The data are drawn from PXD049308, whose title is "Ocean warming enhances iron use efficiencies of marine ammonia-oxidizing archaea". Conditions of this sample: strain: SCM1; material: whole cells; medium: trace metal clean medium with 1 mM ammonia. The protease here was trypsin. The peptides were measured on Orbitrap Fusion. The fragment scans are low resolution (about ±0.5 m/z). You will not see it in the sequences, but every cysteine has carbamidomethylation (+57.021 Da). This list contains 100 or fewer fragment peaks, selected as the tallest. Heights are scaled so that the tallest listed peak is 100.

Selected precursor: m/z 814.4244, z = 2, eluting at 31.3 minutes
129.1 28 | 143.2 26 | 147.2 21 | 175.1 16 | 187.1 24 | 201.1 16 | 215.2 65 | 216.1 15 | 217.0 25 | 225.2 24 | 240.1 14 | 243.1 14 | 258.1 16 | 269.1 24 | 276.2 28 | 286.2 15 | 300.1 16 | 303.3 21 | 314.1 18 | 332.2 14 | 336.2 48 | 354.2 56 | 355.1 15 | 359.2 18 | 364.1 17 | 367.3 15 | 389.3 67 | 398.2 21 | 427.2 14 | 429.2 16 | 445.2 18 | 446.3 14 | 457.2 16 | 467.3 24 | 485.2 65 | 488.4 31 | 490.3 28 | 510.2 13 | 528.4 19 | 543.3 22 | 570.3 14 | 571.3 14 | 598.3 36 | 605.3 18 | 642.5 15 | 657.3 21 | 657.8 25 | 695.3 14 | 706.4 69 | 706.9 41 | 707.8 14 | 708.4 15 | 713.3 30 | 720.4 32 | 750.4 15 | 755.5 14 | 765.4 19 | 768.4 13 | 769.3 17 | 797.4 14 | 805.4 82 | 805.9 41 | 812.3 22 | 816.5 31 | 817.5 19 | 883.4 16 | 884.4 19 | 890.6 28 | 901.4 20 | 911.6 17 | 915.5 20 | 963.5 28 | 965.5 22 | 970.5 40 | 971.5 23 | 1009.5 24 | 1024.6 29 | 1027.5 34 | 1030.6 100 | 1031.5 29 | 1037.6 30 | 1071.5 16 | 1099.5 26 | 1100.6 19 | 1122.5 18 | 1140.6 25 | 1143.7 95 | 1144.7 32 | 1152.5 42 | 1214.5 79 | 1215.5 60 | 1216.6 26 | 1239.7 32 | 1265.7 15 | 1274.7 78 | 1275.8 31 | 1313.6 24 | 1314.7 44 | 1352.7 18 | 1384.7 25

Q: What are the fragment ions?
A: 147.2: y1 +K; 276.2: y2 +E; 389.3: y3 +I; 488.4: y4 +V; 816.5: y7 +SQL; 915.5: y8 +V; 1030.6: y9 +D; 1143.7: y10 +I; 1274.7: y11 +M; 706.4: y12++ +H; 217.0: b2 +ES; 354.2: b3 +H; 485.2: b4 +M; 598.3: b5 +I; 713.3: b6 +D; 812.3: b7 +V; 1027.5: b9 +SQ; 1140.6: b10 +L; 1239.7: b11 +V; 1352.7: b12 +I; 129.1: y1-H2O; 258.1: y2-H2O; 336.2: b3-H2O; 467.3: b4-H2O; 695.3: b6-H2O; 1009.5: b9-H2O; 1122.5: b10-H2O; 457.2: a4; 570.3: a5; 805.4: precursor-H2O++; 355.1: b3 isotope; 817.5: y7 isotope; 1031.5: y9 isotope; 1144.7: y10 isotope; 1275.8: y11 isotope

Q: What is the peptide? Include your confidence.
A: ESHMIDVSQLVIEK
P(correct): 99%

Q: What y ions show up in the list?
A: y1, y2, y3, y4, y7, y8, y9, y10, y11 and y12.

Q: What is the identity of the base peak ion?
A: m/z 1030.6 is due to y9, that is, the last 9 residues (DVSQLVIEK), charge 1+.

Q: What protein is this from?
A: Exosome complex component Rrp42 (rrp42, A9A5D0), residues 116 to 129.

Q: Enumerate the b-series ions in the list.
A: b2, b3, b4, b5, b6, b7, b9, b10, b11 and b12.